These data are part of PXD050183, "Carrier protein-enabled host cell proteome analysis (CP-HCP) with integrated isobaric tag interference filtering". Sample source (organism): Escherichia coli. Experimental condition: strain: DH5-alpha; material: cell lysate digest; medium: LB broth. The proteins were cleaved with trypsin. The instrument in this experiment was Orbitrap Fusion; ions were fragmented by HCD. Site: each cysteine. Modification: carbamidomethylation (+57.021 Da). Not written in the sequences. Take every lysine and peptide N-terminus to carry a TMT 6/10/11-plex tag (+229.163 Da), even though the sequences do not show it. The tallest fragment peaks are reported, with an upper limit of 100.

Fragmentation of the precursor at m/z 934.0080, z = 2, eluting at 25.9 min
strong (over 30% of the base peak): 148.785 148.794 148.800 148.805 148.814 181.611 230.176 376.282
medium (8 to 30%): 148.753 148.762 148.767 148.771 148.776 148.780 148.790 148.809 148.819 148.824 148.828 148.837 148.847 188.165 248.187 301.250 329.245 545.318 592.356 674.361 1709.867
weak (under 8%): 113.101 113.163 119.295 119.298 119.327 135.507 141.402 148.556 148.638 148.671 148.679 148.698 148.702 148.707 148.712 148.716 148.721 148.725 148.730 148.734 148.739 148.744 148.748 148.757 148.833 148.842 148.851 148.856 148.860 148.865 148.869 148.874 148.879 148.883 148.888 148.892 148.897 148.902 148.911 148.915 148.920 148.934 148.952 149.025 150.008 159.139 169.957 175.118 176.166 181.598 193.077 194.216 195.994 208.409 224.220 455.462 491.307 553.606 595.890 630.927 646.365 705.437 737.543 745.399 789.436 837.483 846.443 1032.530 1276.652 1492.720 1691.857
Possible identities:
#1 VTDEATANMLTDK, 85%
Molecular formula: C73[13C]8H137N17[15N]2O28S | Mass error: +10.9 ppm | Cleavages seen: 9 of 12 | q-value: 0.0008 | Source protein: tRNA-modifying protein YgfZ (ygfZ, Q8XD41) | Location: 164-176 | Organism: Escherichia coli | Order taken from the database: T2-D3, A7-M9
Ion assignments:
301.25	a1
329.25	b1
376.28	y1
491.31	y2
545.32	b3
592.36	y3
646.37	a4
674.36	b4
705.44	y4
745.40	b5
846.44	b6